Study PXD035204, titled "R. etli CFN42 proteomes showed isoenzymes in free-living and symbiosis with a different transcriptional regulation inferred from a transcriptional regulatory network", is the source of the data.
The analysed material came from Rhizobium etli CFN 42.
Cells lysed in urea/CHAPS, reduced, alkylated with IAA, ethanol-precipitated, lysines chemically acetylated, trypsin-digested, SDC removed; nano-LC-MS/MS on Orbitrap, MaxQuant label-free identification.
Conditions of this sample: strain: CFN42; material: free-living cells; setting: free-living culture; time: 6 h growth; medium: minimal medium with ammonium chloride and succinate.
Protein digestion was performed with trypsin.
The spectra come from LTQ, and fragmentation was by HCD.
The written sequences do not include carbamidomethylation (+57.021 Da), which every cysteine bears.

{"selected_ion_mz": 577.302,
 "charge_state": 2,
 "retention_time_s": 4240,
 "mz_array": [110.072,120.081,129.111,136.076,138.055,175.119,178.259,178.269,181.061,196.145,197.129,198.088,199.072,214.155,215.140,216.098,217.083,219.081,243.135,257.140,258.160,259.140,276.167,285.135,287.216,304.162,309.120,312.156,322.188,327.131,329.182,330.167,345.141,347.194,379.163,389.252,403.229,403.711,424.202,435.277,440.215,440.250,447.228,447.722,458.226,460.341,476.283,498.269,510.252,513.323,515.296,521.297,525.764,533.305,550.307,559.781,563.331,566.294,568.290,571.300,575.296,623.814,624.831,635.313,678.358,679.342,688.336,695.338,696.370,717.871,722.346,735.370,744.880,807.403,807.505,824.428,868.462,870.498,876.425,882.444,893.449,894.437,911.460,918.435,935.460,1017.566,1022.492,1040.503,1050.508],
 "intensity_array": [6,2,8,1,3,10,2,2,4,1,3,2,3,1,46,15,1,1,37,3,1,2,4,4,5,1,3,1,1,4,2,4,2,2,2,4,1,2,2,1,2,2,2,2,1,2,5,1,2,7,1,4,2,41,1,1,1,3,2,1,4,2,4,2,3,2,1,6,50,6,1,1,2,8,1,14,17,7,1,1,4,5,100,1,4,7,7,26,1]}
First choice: IESQYGSLTR (probable)
Modifications: none
Elemental formula: C49H80N14O18
Monoisotopic mass: 1152.5775 Da
Bonds covered: 9 of 9
From protein: Trigger factor (tig, Q2K952)
Organism: Rhizobium etli
Peptide ends: one end was not made by the enzyme
Annotation: 136.076 is Y immonium, 175.119 is y1, 198.088 is int. SQ-H2O, 199.072 is int. ES-H2O, 215.140 is a2, 216.098 is int. SQ, 217.083 is int. ES, 243.135 is b2, 259.140 is y2-NH3, 276.167 is y2, 312.156 is b3-H2O, 327.131 is int. ESQ-H2O, 330.167 is b3, 345.141 is int. ESQ, 379.163 is int. SQY, 389.252 is y3, 403.711 is y7-H2O++, 440.215 is b4-H2O, 447.228 is y8-H2O++, 447.722 is y8-NH3++, 458.226 is b4, 476.283 is y4, 515.296 is y5-H2O, 533.305 is y5, 568.290 is precursor-H2O++, 678.358 is y6-H2O, 679.342 is y6-NH3, 696.370 is y6, 807.403 is y7-NH3, 824.428 is y7, 893.449 is y8-H2O, 894.437 is y8-NH3, 911.460 is y8, 1022.492 is y9-H2O, 1040.503 is y9